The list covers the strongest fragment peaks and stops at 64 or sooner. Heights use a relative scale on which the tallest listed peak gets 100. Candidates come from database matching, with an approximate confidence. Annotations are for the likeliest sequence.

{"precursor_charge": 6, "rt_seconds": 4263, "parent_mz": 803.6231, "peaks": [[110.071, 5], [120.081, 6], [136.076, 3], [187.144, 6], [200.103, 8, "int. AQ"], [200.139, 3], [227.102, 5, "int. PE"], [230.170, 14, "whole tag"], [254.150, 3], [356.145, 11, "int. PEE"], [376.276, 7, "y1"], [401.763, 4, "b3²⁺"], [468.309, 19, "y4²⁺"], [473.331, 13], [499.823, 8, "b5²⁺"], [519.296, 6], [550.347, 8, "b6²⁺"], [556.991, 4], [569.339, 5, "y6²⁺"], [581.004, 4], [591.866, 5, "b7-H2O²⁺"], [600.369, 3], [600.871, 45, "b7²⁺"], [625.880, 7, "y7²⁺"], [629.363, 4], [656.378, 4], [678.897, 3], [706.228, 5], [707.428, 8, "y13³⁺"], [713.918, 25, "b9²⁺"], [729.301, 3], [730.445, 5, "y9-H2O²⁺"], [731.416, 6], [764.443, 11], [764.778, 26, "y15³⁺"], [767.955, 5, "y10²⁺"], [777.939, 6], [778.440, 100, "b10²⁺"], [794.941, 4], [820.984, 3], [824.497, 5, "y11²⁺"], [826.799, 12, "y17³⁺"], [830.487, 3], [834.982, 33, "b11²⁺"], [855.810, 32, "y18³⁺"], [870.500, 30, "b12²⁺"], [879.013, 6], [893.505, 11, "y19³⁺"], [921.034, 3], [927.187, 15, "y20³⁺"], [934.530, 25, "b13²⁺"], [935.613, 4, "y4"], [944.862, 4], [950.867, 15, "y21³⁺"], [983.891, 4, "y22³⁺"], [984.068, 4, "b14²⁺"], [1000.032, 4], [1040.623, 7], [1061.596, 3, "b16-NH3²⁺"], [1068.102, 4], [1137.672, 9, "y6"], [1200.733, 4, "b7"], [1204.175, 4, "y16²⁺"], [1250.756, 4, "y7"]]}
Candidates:
1) (+229.16)-QSK(+229.16)PVTTPEEIAQVATISAN(+0.98)GDK(+229.16)DIGNIISDAMK(+229.16)K(+229.16) (fairly high)
Mods: a TMT 6/10/11-plex tag on the N-terminus, a TMT 6/10/11-plex tag on K3, deamidation on N20, a TMT 6/10/11-plex tag on K23, a TMT 6/10/11-plex tag on K34 and a TMT 6/10/11-plex tag on K35 | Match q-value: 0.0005 | Neutral mass: 4815.695 Da | Order not shown by the fragments: Q1-K3, P4-V5, P8-E9, G21-D22, K23-D24, G26-I28, S30-D31, A32-K34

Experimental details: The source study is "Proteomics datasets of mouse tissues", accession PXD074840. The specimen is from Mus musculus. Tissue lysis in RIPA, acetone precipitation, trypsin digestion, TMT11plex labelling, ZIC-HILIC glycopeptide enrichment; Vanquish Neo nanoLC, Orbitrap Exploris 240, DDA stepped HCD. The sample: strain: C57BL/6N; sex: male and female mixed in TMT set. Proteolytic enzyme: trypsin. The measurements used Orbitrap Exploris 240 as the mass spectrometer and HCD for fragmentation.